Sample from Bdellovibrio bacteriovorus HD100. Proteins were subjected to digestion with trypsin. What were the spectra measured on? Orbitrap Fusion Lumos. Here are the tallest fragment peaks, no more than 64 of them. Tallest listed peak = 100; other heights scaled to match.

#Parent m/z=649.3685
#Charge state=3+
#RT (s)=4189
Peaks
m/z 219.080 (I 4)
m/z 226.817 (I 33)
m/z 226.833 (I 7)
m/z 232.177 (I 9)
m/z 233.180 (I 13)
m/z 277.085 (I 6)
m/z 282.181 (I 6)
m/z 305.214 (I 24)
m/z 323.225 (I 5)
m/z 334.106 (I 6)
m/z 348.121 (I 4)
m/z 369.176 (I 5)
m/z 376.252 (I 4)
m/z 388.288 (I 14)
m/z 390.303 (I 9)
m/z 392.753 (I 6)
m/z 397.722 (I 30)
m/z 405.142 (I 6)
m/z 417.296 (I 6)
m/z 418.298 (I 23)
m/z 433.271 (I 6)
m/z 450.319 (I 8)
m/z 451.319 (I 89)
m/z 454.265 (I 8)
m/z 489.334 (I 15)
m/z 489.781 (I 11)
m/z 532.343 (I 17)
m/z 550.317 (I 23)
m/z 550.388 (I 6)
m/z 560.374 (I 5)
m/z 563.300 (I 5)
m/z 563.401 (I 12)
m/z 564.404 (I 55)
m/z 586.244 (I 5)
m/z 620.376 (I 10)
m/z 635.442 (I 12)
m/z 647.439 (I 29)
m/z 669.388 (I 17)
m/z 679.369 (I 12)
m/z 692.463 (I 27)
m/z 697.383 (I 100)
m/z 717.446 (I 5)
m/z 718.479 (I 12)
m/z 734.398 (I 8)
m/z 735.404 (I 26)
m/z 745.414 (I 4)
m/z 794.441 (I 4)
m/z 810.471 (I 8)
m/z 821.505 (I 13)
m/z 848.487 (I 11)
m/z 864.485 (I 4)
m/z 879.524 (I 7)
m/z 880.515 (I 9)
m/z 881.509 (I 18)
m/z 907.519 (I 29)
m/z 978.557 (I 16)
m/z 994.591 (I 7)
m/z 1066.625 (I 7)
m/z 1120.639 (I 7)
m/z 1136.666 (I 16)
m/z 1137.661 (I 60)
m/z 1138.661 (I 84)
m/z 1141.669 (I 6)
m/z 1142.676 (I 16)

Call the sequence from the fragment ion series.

Converting the precursor at m/z 649.3685 (3+) to neutral mass gives 1945.084 Da.

y fragments, read from the C-terminus, starting with one water and one proton (19.018):
y1 451.319: +432.301 = K(+304.21)
y2 564.404: +113.085 = L/I
y3 635.442: +71.038 = A
y4 692.463: +57.021 = G
y5 821.505: +129.042 = E
End of the y ladder to MH+: 1124.59 = a gap of unknown composition

b ions: N-terminus first, starting mass one proton (1.007):
b? 550.317: +549.310 = maybe M + N, after taking off the terminal +304.21; order not shown
b? 697.383: +147.066 = F
b? 794.441: +97.058 = P
b? 907.519: +113.078 = L/I
b? 978.557: +71.038 = A

Given the precursor mass, the b ion at 978.557 and the y ion at 821.505 break bonds that are 147.04 apart: M(+15.99)

Together the steps give <gap 549.310>FPLAM(ox)EGALK(tmtpro), with each open stretch written as its mass. Leu and Ile weigh the same, so both are written L.

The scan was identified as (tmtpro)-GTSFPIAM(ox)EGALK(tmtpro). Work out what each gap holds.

549.310 = (tmtpro)-GTS (calculated 549.308)
Whole peptide: calculated 1945.084 Da, measured 1945.084.

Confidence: high
Peak assignments:
282.181	internal PIA
305.214	whole tag
334.106	internal M(ox)EG
348.121	internal AM(ox)E
405.142	internal AM(ox)EG
451.319	y1
550.317	b3
564.404	y2
635.442	y3
669.388	a4
679.369	b4-H2O
692.463	y4
697.383	b4
794.441	b5
821.505	y5
879.524	a6
907.519	b6
978.557	b7